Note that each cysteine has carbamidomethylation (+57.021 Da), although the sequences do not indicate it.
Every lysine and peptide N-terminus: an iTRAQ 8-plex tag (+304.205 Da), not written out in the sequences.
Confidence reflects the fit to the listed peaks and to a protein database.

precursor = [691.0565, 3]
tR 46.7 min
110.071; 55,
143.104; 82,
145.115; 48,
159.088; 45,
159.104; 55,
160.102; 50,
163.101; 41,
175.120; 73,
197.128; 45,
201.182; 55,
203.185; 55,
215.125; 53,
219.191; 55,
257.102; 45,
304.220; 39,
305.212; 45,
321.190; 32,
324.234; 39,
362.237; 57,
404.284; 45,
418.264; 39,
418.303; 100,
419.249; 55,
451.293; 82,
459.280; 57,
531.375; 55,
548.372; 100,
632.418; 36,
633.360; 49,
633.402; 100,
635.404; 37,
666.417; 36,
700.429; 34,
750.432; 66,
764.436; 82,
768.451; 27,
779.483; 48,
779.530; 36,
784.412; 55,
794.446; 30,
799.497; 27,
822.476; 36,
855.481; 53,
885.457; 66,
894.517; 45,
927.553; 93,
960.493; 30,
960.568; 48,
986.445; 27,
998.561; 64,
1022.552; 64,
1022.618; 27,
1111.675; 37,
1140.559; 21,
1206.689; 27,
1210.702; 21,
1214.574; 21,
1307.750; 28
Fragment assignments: 175.120 [y1+ +R] | 784.412 [y6+] | 885.457 [y7+ +T] | 998.561 [y8+ +L] | 1210.702 [y10+ +VI] | 1307.750 [y11+ +P] | 418.303 [b1+ +I] | 633.402 [b3+ +SQ] | 764.436 [b4+ +M] | 960.568 [b6+ +PV] | 110.071 [H immonium] | 305.212 [intact tag]
Shortlist: {"ISQMPVILTPLHFDR": "99%"}
Mods: only the fixed ones; Elemental formula: C88[13C]7H155N24[15N]O24S; Protein: GMP synthase (glutamine-hydrolyzing) (GMPS, A0ABI7WN16); Taxon: Felis catus; Neutral mass: 2070.148 Da

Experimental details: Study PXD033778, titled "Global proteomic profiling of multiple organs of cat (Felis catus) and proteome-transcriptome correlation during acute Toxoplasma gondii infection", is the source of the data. organism=Felis catus. Recorded for this sample: time: 7 days post-infection. The proteins had been digested by trypsin. Spectra from TripleTOF 5600.